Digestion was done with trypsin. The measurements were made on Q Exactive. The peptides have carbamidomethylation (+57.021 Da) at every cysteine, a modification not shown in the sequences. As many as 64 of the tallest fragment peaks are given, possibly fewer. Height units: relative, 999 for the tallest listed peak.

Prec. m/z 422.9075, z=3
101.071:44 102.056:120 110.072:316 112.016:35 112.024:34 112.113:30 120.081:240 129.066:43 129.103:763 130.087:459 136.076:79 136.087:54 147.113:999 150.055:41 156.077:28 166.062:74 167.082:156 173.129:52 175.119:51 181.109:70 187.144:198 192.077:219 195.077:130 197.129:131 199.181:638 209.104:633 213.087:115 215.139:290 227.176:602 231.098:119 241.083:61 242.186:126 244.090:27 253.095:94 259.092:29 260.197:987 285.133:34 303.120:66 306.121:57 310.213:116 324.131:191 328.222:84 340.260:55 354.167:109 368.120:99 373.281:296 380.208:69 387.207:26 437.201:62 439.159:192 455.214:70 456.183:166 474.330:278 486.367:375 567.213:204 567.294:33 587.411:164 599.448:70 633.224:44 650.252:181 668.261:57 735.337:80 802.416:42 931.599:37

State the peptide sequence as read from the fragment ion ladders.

A precursor at m/z 422.9075 with charge 3+ means a neutral mass of 1265.701 Da.

y series, read from the C-terminus, starting from water plus a proton (19.018):
y1 147.113: +128.095 = K
y2 260.197: +113.084 = L/I
y3 373.281: +113.084 = L/I
y4 486.367: +113.086 = L/I
y5 599.448: +113.081 = L/I
MH+ exceeds the last y ion by 667.26, corresponding to an unresolved gap

Take a proton (1.007) as the start and read the b series from the N-terminus:
b2 209.104: +208.097 = a gap (could be A + H, in either order)
b3 324.131: +115.027 = D
b4 439.159: +115.028 = D
b5 567.213: +128.054 = Q
b6 668.261: +101.048 = T

The steps fix (208.097 Da)DDQTLLLLK, where a mass stands for residues that they leave open. L = Leu or Ile.

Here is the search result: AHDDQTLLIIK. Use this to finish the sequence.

The gap of 208.097 is AH, calculated 208.096.
The peptide's calculated mass is 1265.698 Da.

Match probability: 99%
Peaks accounted for: 101.07 -> imm(Q), 110.07 -> imm(H), 129.10 -> y(1)-H2O+, 130.09 -> y(1)-NH3+, 147.11 -> y(1)+, 181.11 -> a(2)+, 187.14 -> y(3)++, 197.13 -> int TL-H2O, 199.18 -> int LL-CO, 209.10 -> b(2)+, 215.14 -> int TL, 227.18 -> int LL, 242.19 -> y(2)-H2O+, 253.10 -> int HD, 260.20 -> y(2)+, 306.12 -> b(3)-H2O+, 310.21 -> int TLL-H2O, 324.13 -> b(3)+, 328.22 -> int TLL, 340.26 -> int LLI, 368.12 -> int HDD, 373.28 -> y(3)+, 439.16 -> b(4)+, 486.37 -> y(4)+, 567.21 -> b(5)+, 599.45 -> y(5)+, 650.25 -> b(6)-H2O+, 668.26 -> b(6)+